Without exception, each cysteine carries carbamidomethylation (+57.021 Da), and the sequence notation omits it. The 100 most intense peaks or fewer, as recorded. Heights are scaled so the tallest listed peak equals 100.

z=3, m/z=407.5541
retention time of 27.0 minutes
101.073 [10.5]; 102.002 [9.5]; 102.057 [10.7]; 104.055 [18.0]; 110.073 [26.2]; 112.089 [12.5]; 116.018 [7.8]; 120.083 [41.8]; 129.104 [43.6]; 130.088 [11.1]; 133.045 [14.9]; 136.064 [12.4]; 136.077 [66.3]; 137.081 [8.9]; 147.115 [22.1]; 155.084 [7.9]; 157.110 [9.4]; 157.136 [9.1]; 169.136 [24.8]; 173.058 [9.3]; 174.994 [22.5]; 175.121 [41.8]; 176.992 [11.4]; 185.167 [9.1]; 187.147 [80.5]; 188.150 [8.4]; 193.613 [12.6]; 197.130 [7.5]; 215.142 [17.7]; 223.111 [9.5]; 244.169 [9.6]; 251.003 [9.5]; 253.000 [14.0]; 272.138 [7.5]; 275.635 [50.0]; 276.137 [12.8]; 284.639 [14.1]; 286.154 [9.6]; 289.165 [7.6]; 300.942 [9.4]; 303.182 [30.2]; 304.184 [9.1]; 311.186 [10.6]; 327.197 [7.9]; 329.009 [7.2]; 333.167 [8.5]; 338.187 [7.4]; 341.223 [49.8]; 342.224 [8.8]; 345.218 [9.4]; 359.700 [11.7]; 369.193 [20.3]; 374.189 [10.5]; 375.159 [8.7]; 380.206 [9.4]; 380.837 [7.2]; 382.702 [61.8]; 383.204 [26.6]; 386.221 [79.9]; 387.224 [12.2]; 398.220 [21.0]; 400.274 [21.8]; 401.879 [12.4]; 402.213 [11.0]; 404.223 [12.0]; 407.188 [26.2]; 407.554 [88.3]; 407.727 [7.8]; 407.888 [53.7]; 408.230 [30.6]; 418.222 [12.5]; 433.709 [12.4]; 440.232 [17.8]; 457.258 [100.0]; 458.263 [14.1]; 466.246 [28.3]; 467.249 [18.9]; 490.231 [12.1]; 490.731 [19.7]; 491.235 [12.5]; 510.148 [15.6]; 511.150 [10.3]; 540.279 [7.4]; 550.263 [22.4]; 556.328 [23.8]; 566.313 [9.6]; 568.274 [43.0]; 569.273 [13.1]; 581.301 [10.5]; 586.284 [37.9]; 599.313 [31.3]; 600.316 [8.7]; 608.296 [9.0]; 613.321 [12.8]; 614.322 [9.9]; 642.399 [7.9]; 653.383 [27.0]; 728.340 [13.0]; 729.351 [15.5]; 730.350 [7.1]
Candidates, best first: no peptide assigned
Measured neutral mass: 1219.640 Da

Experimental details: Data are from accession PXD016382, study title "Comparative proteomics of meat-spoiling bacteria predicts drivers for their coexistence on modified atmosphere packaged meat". Sample details: material: bacterial cells; medium: meat simulation medium; time: exponential growth phase. Proteolysis: trypsin. Instrument = Q Exactive HF-X; fragmentation = HCD.